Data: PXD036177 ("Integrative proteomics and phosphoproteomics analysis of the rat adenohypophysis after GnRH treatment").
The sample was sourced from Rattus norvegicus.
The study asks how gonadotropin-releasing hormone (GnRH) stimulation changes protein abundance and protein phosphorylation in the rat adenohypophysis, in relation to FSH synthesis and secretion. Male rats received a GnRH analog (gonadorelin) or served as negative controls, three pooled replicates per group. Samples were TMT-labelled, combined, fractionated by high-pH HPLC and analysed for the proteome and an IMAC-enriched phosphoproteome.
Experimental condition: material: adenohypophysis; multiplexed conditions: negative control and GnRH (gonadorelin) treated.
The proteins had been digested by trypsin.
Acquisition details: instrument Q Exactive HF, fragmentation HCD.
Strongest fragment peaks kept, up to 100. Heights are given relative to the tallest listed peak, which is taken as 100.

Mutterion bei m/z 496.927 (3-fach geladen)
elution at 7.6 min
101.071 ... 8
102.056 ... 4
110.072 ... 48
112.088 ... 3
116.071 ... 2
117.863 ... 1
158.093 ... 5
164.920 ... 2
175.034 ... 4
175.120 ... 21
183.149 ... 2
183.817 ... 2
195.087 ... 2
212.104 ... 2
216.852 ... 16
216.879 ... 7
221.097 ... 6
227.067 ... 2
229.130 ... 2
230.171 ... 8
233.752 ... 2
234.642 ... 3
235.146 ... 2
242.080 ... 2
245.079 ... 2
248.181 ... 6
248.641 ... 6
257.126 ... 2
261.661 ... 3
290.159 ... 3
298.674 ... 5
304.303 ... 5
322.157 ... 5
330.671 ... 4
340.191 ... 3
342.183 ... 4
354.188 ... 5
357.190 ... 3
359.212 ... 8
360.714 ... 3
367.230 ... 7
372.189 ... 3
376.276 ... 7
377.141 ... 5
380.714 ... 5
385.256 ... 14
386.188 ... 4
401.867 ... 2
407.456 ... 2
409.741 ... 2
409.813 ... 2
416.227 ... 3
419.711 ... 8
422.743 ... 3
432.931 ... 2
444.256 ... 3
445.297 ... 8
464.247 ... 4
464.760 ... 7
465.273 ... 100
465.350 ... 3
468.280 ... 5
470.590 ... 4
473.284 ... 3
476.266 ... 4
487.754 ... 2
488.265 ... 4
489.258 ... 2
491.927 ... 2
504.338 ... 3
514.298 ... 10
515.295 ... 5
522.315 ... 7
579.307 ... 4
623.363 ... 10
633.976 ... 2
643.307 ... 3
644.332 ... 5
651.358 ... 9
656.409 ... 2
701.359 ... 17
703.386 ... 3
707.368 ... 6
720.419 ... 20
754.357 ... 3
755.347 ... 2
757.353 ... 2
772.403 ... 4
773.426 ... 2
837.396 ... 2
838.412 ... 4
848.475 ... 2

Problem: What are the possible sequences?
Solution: [+229.1629]-HFHHGEGVPSR, probability 0.99

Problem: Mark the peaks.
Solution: {"175.12": "y1", "515.30": "y5", "644.33": "y6", "701.36": "y7", "838.41": "y8", "419.71": "y8^2", "367.23": "b1", "514.30": "b2", "651.36": "b3", "158.09": "y1-NH3", "623.36": "a3", "102.06": "immonium E", "110.07": "immonium H", "112.09": "immonium R-NH3", "230.17": "intact tag"}

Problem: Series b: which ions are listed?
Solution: b1, b2 and b3.

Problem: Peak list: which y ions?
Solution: y1, y5, y6, y7 and y8.

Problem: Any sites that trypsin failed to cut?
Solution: Missed cleavages: none.

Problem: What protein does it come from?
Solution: E3 ubiquitin-protein ligase CBL (Cblb, A0A0G2K8K2), residues 573 to 583.